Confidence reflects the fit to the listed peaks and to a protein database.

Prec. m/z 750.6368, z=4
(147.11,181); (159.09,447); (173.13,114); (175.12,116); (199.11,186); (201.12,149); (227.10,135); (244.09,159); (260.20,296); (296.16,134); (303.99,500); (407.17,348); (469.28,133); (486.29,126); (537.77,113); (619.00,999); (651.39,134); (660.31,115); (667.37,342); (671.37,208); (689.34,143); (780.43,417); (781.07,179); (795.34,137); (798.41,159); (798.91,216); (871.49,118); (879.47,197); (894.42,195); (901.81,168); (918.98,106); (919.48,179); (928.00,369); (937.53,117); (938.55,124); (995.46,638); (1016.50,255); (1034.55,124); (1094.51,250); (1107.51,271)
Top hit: WMLQTLNEEPPTPEPAVEPPRTPELK - 90%
PTMs: none; Elemental formula: C135H211N33O42S; Precursor error: +2.4 ppm; Share of listed intensity explained: 50%; Backbone bonds with an ion: 10 of 25; Protein: Thioredoxin domain-containing protein 5 (TXNDC5, A0A3Q1LUG9); Residues the ladder does not order: W1-T5, L6-E8, P11-T12, P13-E14, P15-E18, P19-T22, P23-E24
Fragment matches:
619.00: y17³⁺
159.09: W immonium
780.43: y14²⁺
928.00: y17²⁺
667.37: y12²⁺
260.20: y2
1016.50: b8
879.47: y16²⁺
199.11: PT internal
147.11: y1
919.48: y17-NH3²⁺
244.09: NE internal
227.10: EP internal
296.16: PPT internal
469.28: y8²⁺
486.29: y4
660.31: b5

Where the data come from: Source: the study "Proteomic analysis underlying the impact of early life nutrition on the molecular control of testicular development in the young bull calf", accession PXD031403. In terms of species, the sample is from Bos taurus. Conditions of this sample: material: testes parenchyma. Protease used: trypsin. Measured on Q Exactive (HCD).